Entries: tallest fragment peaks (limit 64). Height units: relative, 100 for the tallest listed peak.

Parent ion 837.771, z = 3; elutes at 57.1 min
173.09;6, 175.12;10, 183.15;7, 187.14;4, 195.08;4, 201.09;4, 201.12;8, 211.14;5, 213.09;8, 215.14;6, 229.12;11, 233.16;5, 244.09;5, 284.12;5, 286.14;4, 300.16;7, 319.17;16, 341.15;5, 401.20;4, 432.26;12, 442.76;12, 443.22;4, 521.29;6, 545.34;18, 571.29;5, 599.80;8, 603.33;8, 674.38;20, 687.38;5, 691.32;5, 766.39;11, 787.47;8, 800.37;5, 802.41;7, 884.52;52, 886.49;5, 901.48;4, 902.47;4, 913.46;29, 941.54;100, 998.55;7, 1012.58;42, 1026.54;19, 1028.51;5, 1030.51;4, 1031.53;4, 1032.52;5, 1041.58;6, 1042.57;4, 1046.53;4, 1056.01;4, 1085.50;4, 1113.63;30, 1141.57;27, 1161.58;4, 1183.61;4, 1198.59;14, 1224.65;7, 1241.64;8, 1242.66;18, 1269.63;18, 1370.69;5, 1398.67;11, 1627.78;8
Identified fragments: y1 +R at 175.12 | y3 +GS at 319.17 | y4 +L at 432.26 | y5 +L at 545.34 | y6 +E at 674.38 | y7 +L at 787.47 | y8 +P at 884.52 | y8(2+) at 442.76 | y9 +G at 941.54 | y10 +A at 1012.58 | y11 +T at 1113.63 | y12 +E at 1242.66 | b5 at 603.33 | b6 +Y at 766.39 | b7 +F at 913.46 | b8 +L at 1026.54 | b9 +D at 1141.57 | b9(2+) at 571.29 | b10 +G at 1198.59 | b10(2+) at 599.80 | b11 +A at 1269.63 | b12 +E at 1398.67 | b15 +TAG at 1627.78 | y12-18 at 1224.65 | a2 at 233.16 | a8 at 998.55 | int. TA at 173.09 | int. PL-28 at 183.15 | int. AE at 201.09 | int. LD-28 at 201.12 | int. PL at 211.14 | int. LD at 229.12 | int. DGA at 244.09
Proposed sequence: IFRGEYFLDGAETAGPLELLGSR (confidence 99%)
Mods: none | Calculated monoisotopic mass: 2510.2805 Da | Bond coverage: 17 of 22 | From protein: 2-isopropylmalate synthase (leuA, Q0RDJ1) | Position in protein: 447-469 | Taxon: Frankia alni | Residues whose order the peaks leave open: I1-E5, G21-S22

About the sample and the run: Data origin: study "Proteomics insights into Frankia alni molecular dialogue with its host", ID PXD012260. The sample originates from Frankia alni ACN14a. Proteolysis: trypsin. Mass spectrometer used: Q Exactive.